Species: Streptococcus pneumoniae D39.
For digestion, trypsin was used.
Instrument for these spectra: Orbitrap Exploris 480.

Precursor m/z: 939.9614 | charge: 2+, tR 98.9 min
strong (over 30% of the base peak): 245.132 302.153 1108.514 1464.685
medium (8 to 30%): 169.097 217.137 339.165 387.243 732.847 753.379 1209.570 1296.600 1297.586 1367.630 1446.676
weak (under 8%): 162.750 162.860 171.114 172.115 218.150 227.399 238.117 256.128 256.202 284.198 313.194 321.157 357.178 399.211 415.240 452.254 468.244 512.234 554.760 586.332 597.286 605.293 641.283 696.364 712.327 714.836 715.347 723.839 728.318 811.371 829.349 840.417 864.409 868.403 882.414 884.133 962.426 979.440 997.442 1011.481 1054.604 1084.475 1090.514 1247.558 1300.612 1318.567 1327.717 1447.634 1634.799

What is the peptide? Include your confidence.
MLGLPASTPEEGVESYAK
Match confidence: 99%

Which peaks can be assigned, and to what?
mz,ion
169.097,PA internal
171.114,LG internal
217.137,a2
218.150,y2
238.117,PAS-H2O internal
245.132,b2
256.128,PAS internal
284.198,LGL internal
302.153,b3
357.178,PAST internal
387.243,a4
415.240,b4
468.244,y4
512.234,PEEGV internal
554.760,y10++
597.286,y5
605.293,y11++
696.364,y6
723.839,y14-H2O++
732.847,y14++
753.379,y7
864.409,y8-H2O
882.414,y8
1090.514,y10-H2O
1108.514,y10
1209.570,y11
1296.600,y12
1367.630,y13
1446.676,y14-H2O
1447.634,y14-NH3
1464.685,y14
1634.799,y16

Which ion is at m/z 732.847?
Assignment for m/z 732.847: y14++, i.e. the last 14 residues (PASTPEEGVESYAK), charge 2+.

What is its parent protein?
Aldehyde-alcohol dehydrogenase (adhE, A0A0H2ZM56), residues 793 to 810.

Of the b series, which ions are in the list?
b2, b3 and b4.